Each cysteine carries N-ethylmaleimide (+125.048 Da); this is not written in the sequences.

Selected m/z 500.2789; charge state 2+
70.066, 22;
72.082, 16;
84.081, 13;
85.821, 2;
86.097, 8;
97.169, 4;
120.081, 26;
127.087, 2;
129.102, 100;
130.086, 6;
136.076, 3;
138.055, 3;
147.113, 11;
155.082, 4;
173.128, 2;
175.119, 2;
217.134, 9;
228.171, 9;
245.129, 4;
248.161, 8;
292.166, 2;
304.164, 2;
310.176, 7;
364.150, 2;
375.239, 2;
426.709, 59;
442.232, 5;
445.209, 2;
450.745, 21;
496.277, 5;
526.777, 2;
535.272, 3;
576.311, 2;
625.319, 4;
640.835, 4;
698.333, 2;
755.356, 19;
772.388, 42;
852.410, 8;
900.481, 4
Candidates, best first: {"VKFESVYK": 0.99}
Modified residues: none; Calculated monoisotopic mass: 998.5437 Da; Precursor mass error: -0.4 ppm; Backbone bonds with an ion: 6 of 7; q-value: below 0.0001; Protein's organism: Drosophila melanogaster; Observed mass: 998.543 Da; Order not fixed by the main ion series: S5-V6
Matched peaks: y1-18 129.10; y6 772.39; F immonium 120.08; y7^2+ 450.75; y6-17 755.36; V immonium 72.08; K-17 immonium 84.08; y1 147.11; b2 228.17; y2 310.18; y1-17 130.09; y7-17^2+ 442.23; y4 496.28; y5 625.32; y7 900.48; Y immonium 136.08; internal FES 364.15; b3 375.24; y2-18 292.17

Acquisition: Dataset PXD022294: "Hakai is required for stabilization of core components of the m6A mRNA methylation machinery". Sample origin: Drosophila melanogaster. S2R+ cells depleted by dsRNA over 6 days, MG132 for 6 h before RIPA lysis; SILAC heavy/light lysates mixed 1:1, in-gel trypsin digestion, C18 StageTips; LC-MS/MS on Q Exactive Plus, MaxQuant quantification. Conditions of this sample: strain: S2R+; material: cells; genotype: control knockdown (lacZ dsRNA). The protease used was trypsin. Which instrument and fragmentation? Q Exactive Plus and HCD.